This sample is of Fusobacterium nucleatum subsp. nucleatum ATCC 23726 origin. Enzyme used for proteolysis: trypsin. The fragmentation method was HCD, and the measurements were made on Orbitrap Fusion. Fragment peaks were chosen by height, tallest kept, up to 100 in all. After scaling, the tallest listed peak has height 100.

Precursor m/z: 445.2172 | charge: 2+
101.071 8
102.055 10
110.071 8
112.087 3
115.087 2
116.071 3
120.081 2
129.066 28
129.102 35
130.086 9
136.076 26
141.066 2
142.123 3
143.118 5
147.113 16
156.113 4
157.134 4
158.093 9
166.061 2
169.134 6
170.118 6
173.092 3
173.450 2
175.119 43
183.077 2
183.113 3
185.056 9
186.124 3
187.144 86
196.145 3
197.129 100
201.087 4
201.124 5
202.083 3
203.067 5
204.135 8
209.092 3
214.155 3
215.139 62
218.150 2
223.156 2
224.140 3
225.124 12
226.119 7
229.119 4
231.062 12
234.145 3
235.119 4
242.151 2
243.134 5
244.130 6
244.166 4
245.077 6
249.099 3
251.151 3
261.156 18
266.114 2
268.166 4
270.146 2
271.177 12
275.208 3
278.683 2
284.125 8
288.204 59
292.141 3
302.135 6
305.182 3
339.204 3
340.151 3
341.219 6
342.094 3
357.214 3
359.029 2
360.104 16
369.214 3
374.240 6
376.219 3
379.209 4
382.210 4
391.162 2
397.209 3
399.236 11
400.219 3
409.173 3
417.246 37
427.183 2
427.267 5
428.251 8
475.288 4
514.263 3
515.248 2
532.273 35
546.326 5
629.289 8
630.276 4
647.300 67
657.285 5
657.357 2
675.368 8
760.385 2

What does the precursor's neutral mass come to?
Taking the proton mass 1.00728 off the m/z and then multiplying by 2 gives 888.420 Da.

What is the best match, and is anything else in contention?
EIDDEIR (very strong)

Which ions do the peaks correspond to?
175.12: y1 | 288.20: y2 | 417.25: y3 | 532.27: y4 | 647.30: y5 | 760.39: y6 | 243.13: b2 | 158.09: y1-17 | 271.18: y2-17 | 399.24: y3-18 | 400.22: y3-17 | 514.26: y4-18 | 515.25: y4-17 | 629.29: y5-18 | 630.28: y5-17 | 225.12: b2-18 | 340.15: b3-18 | 102.06: a1 | 215.14: a2 | 342.09: int DDE-18 | 360.10: int DDE | 112.09: immonium R-17

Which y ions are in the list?
y1, y2, y3, y4, y5 and y6.

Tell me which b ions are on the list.
b2.

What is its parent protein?
ATP-dependent zinc metalloprotease FtsH (hflB, D5RDE4), residues 659 to 665.

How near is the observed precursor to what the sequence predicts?
Error +1.1 ppm vs. calculated m/z 445.2167.